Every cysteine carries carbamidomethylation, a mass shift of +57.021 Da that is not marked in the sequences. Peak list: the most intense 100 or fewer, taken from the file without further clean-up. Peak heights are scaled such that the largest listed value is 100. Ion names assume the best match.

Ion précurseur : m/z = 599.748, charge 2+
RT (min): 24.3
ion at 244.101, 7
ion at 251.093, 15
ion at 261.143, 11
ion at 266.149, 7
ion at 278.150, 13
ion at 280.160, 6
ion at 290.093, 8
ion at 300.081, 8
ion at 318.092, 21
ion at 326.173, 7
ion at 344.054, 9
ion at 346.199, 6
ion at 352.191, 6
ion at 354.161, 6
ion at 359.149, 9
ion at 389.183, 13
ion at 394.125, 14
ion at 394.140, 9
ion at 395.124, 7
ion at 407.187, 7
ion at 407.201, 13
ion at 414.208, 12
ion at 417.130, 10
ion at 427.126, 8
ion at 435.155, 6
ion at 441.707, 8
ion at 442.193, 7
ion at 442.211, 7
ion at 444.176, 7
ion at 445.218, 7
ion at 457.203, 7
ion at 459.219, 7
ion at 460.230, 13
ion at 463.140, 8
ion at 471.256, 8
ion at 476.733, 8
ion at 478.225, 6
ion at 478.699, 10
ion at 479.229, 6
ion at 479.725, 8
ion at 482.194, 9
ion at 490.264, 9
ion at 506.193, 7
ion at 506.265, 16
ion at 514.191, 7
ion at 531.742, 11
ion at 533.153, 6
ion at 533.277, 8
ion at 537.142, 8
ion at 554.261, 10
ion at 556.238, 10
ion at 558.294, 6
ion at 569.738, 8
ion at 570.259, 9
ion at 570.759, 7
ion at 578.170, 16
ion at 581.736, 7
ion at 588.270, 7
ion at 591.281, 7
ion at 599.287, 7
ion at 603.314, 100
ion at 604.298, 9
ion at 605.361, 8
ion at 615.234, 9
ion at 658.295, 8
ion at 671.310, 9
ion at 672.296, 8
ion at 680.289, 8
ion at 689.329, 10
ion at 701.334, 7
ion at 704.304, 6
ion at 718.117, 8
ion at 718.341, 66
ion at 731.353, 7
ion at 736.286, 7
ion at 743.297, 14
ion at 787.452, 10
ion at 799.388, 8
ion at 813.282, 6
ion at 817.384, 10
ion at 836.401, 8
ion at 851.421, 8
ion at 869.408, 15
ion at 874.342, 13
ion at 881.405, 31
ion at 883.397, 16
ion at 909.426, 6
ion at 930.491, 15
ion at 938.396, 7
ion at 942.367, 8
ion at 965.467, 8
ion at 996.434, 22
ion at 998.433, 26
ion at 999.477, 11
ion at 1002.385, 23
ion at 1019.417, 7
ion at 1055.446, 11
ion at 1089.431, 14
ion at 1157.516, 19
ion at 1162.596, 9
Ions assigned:
- 278.15: y2
- 290.09: a3
- 300.08: b3-H2O
- 318.09: b3
- 389.18: y3-H2O
- 394.13: int. DDY
- 395.12: int. DDY iso1
- 407.20: y3
- 463.14: b4-H2O
- 506.27: y4
- 556.24: y9^2+
- 578.17: b5-H2O
- 603.31: y5
- 718.34: y6
- 881.41: y7
- 996.43: y8
Leading candidate: SDDYDPVEMK (almost certain, 99%)
Formula: C50H75N11O21S
Calculated monoisotopic mass: 1197.4860 Da
Bonds covered: 8 of 9
From protein: Protein tyrosine phosphatase CtpA (ctpA, A0A0H3C5L5)
Cleavage: one end was not made by the enzyme
Order taken from the database: M9-K10

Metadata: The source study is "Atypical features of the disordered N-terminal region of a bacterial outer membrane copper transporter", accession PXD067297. Derived from Caulobacter vibrioides NA1000. Sample conditions: strain: NA1000; medium: PYE. Protease for the digest: trypsin. Tandem mass spectra were obtained on timsTOF Pro.